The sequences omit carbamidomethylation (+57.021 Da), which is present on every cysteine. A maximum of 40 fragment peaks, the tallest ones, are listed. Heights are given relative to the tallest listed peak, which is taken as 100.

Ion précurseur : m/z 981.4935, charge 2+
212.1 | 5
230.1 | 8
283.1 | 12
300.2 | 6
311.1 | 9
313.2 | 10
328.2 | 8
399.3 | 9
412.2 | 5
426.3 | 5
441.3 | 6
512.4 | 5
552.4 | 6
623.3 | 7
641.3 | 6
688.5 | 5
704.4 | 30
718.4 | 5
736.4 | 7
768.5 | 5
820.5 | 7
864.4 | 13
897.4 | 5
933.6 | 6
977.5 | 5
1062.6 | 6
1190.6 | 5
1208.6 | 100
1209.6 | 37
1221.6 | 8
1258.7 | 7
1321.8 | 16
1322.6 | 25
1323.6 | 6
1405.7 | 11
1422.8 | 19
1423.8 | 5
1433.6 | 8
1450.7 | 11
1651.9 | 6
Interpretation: FYTQTLPTLESEYIEK
Confidence in the match: 99%
Molecular formula: C91H136N18O30 | Calculated mass: 1960.9670 Da | Explained intensity: 57% | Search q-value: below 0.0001 | Measured neutral mass: 1960.972 Da | Stretches of unproven order: F1-Y2, P7-L9, S11-E12, Y13-K16
Peaks accounted for: 283.1 is a2+, 311.1 is b2+, 412.2 is b3+, 512.4 is a4+, 552.4 is y4+, 623.3 is b5-H2O+, 641.3 is b5+, 736.4 is b6-H2O+, 768.5 is y6+, 897.4 is y7+, 1190.6 is y10-H2O+, 1208.6 is y10+, 1209.6 is y10+ isotope, 1321.8 is y11+, 1405.7 is y12-NH3+, 1422.8 is y12+, 1423.8 is y12+ isotope, 1651.9 is y14+

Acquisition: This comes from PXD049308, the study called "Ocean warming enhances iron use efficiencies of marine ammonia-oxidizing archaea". The sample was taken from Nitrosopumilus maritimus SCM1. Recorded for this sample: strain: SCM1; material: whole cells; medium: trace metal clean medium with 1 mM ammonia. Digestion: trypsin. The peptides were measured on Orbitrap Fusion. Fragment tolerance: 0.5 m/z.